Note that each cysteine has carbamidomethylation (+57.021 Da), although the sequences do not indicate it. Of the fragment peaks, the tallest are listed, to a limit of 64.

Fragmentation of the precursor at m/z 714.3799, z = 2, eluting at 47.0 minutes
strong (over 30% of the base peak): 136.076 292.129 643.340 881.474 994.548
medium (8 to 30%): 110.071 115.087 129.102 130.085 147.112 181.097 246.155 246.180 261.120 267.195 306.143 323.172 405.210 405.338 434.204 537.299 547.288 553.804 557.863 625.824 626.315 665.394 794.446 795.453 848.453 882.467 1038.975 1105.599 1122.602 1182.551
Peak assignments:
- y1 +K, 147.11
- y2 +V, 246.18
- y4 +YQ, 537.30
- y5 +K, 665.39
- y6 +E, 794.45
- y7 +S, 881.47
- y8 +L, 994.55
- y9 +Q, 1122.60
- y10++ +Y, 643.34
- b3 +AAY, 306.14
- b4 +Q, 434.20
- b5 +L, 547.29
- y1-H2O, 129.10
- y1-NH3, 130.09
- y9-NH3, 1105.60
- a2, 115.09
- internal YQ, 292.13
- internal YQL, 405.21
- immonium Y, 136.08
Sequence: AAYQLSEKYQVK 0.99
Modifications: none; Elemental formula: C65H102N16O20; Calculated mass: 1426.7456 Da; Mass error: -0.3 ppm; Share of listed intensity explained: 72%; Cleavages seen: 9 of 11; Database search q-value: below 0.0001; From protein: Glycerol-3-phosphate dehydrogenase [NAD(P)+] (gpsA, A0ABM5LY45); Position in protein: 289-300; Measured neutral mass: 1426.745 Da; Order not fixed by the main ion series: Y9-Q10

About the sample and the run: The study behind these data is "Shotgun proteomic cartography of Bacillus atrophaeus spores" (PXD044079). Organism of origin: Bacillus atrophaeus ATCC 9372. Protein digestion was performed with trypsin. Recorded on Q Exactive HF.